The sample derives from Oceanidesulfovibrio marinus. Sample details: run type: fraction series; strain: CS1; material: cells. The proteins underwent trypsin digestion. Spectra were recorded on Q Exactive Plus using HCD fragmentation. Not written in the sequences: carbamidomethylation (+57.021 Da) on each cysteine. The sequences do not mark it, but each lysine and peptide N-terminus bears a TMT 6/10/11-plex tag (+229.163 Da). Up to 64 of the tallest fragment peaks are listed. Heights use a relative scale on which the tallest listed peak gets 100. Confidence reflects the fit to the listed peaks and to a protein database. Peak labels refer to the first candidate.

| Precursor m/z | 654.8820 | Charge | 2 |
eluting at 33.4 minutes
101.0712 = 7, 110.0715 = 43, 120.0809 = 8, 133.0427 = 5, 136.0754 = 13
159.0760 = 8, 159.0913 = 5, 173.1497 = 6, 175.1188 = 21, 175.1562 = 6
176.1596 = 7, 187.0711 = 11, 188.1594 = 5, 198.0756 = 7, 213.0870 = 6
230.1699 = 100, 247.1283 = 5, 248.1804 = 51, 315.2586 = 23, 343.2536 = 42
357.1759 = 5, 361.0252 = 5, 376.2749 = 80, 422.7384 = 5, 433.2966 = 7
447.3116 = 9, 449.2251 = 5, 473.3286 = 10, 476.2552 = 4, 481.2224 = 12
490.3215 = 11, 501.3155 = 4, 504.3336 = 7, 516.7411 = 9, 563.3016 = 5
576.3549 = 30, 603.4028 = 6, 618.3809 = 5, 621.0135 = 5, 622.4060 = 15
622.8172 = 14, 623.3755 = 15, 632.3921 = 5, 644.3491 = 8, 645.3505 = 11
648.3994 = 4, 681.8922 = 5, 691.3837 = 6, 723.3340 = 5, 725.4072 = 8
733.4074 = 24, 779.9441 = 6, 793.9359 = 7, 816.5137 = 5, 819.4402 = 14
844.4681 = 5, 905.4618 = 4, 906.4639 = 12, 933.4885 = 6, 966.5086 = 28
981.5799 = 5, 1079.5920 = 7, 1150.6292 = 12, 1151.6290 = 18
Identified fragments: 376.2749 is y1 +K, 576.3549 is y3 +AE, 691.3837 is y4 +N(deam), 819.4402 is y6 +GA, 966.5086 is y7 +F, 343.2536 is b1 +I, 490.3215 is b2 +F, 618.3809 is b4 +GA, 733.4074 is b5 +N(deam), 933.4885 is b7 +AE, 315.2586 is a1, 120.0809 is Imm-F, 230.1699 is tag ion
Peptide candidates:
  IFGAN(deam)AEK (prob. 98%)
PTMs: deamidation on N5
Elemental formula: C54[13C]8H99N11[15N]2O17
Mass error: +0.3 ppm
Bonds covered: 5 of 7
Order not shown by the fragments: G3-A4, A6-E7